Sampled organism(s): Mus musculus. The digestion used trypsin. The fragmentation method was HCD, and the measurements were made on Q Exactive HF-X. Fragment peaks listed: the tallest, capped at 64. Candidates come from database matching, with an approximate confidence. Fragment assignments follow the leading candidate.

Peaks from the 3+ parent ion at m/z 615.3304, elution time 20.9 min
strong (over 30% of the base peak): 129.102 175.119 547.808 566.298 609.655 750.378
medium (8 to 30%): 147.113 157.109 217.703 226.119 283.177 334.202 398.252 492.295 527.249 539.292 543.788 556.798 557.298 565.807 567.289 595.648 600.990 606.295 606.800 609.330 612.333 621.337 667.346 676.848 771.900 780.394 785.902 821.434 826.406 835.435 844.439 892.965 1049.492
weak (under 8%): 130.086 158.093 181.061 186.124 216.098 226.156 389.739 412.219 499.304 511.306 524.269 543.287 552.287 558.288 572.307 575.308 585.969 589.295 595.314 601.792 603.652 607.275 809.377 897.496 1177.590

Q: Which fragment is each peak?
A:
mz,ion
175.119,y(1)
492.295,y(4)
621.337,y(5)
750.378,y(6)
1049.492,y(9)
1177.590,y(10)
589.295,y(10)²⁺
667.346,y(11)²⁺
780.394,y(13)²⁺
844.439,y(14)²⁺
511.306,b(4)
334.202,b(5)²⁺
398.252,b(6)²⁺
547.808,b(9)²⁺
612.333,b(10)²⁺
676.848,b(11)²⁺
785.902,b(13)²⁺
835.435,b(14)²⁺
157.109,y(1)-H2O
158.093,y(1)-NH3
389.739,b(6)-NH3²⁺
539.292,b(9)-NH3²⁺
609.330,precursor-H2O³⁺
609.655,precursor-NH3³⁺
226.156,internal KP

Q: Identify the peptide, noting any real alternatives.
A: RKPERKPSDEEFAVR
Chance of being right: 0.99

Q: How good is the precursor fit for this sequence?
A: The deviation from the calculated m/z of 615.3306 is -0.4 ppm.

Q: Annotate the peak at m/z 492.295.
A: m/z 492.295 = y(4); the last 4 residues (FAVR), charge 1+.

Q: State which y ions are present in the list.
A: y1, y4, y5, y6, y9, y10, y11, y13 and y14.